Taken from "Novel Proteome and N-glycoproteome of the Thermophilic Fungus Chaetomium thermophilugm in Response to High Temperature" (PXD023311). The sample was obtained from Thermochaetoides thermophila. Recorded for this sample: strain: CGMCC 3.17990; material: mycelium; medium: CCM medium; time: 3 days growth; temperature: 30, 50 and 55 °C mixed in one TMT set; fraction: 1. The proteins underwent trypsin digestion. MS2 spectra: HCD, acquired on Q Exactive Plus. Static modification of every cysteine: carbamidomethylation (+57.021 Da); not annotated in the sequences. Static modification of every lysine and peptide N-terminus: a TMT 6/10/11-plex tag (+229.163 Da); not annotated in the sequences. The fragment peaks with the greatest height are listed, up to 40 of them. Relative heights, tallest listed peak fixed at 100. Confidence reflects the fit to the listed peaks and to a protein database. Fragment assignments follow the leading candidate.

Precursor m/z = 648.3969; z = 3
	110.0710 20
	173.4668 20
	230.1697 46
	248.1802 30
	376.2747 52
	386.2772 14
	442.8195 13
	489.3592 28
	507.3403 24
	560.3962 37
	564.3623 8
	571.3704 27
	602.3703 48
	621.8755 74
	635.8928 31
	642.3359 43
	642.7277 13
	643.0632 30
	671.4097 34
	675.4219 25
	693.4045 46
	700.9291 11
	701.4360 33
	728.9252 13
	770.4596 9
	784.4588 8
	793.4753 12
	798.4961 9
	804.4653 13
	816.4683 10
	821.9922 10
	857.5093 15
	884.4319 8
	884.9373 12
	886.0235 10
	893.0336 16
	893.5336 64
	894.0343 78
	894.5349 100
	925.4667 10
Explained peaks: y1+ = 376.27, y3+ = 602.37, y4+ = 701.44, y5+ = 816.47, y8++ = 700.93, y10++ = 821.99, b5+ = 770.46, b6++ = 564.36, b7++ = 621.88, b8++ = 671.41, b10++ = 784.46, precursor-NH3+++ = 642.73, whole tag = 230.17, precursor-NH3+++ 13C = 643.06
Peptide: ALENIKDVPEK (very strong)
Modified residues: only the fixed ones
Formula: C79[13C]12H154N17[15N]3O25
Monoisotopic mass: 1942.1708 Da
Precursor error: -1.0 ppm
Intensity explained: 35%
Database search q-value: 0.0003
Source protein: Glutamate--cysteine ligase (CTHT_0052390, G0SDN3)
Protein positions: 108-118
Species: Chaetomium thermophilum
Precursor neutral mass: 1942.169 Da
Stretches of unproven order: L2-E3, N4-I5, P9-E10